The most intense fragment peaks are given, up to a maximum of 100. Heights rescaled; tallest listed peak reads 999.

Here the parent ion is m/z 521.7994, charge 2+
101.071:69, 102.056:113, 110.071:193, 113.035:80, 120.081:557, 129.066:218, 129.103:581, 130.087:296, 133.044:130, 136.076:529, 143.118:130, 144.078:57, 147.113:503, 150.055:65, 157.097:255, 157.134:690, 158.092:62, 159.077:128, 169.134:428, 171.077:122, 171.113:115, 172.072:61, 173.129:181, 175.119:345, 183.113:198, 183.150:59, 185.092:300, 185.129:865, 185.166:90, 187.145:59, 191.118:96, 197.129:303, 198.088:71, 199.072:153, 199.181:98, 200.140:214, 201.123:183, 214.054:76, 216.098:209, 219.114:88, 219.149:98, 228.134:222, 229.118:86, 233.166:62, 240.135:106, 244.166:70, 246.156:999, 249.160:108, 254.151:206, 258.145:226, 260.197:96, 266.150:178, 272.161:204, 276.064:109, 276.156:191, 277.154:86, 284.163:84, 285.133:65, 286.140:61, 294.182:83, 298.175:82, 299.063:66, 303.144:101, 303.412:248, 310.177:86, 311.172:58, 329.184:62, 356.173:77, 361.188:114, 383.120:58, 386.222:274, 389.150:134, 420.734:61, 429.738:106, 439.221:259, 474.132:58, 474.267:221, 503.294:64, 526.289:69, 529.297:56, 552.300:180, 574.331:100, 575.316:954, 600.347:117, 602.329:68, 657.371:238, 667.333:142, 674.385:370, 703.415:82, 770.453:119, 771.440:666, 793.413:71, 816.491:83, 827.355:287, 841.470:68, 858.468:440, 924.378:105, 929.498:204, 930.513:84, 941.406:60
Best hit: LASPVTLN[Deamidated]AR
Confidence in the match: 99%
Could also be: none
Mass error: +2.3 ppm
Bond coverage: 8 of 9
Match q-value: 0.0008
Measured neutral mass: 1041.584 Da
Stretches of unproven order: L7-N8
Explained peaks:
246.16 → y2
575.32 → y5
185.13 → b2
157.13 → a2
771.44 → y7
858.47 → y8
674.39 → y6
175.12 → y1
386.22 → y7++
474.27 → y4
254.15 → b3-H2O
929.50 → y9
272.16 → b3
266.15 → internal-SPV-H2O
429.74 → y8++
284.16 → internal-SPV
298.18 → internal-PVT
244.17 → a3
526.29 → internal-PVTLN[Deamidated]
329.18 → y6-NH3++
158.09 → y1-NH3
420.73 → y8-H2O++

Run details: Species listed for the study: Homo sapiens and Mus musculus. The enzyme used for digestion was trypsin. Fragmentation technique: HCD.